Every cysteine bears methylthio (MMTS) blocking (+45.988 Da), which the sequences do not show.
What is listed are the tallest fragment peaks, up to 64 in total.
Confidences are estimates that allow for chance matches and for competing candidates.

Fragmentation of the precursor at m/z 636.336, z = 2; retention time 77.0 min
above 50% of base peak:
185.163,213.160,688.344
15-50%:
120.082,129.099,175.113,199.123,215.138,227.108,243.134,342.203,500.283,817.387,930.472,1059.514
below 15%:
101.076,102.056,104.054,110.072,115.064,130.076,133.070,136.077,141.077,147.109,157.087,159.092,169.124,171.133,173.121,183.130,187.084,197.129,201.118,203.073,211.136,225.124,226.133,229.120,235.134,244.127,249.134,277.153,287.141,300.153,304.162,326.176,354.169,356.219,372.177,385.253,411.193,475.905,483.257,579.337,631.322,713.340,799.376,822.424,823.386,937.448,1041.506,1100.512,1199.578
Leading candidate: VLELEGMPVER - 0.99
PTMs: none
Chemical formula: C55H94N14O18S
Calculated monoisotopic mass: 1270.6591 Da
Cleavages seen: 7 of 10
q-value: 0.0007
Precursor neutral mass: 1270.657 Da
Residues the ladder does not order: V1-L2, P8-V9, E10-R11
Annotation:
- 185.163: a(2)
- 213.160: b(2)
- 688.344: y(6)
- 817.387: y(7)
- 500.283: y(4)
- 930.472: y(8)
- 1059.514: y(9)
- 243.134: int(LE)
- 342.203: b(3)
- 215.138: int(LE-CO)
- 483.257: y(4)-NH3
- 197.129: int(PV)
- 102.056: Imm-E
- 631.322: y(5)
- 225.124: int(LE-H2O)
- 1041.506: y(9)-H2O
- 799.376: y(7)-H2O
- 229.120: int(VE)
- 356.219: int(LEL)
- 304.162: y(2)
- 372.177: int(ELE)
- 104.054: Imm-M
- 354.169: int(ELE-H2O)
- 300.153: int(LEG)

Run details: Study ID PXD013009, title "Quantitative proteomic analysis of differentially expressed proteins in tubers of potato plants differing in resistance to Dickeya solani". Material from Solanum tuberosum was analysed. Proteins were cut into peptides with trypsin. Spectra were acquired on Q Exactive.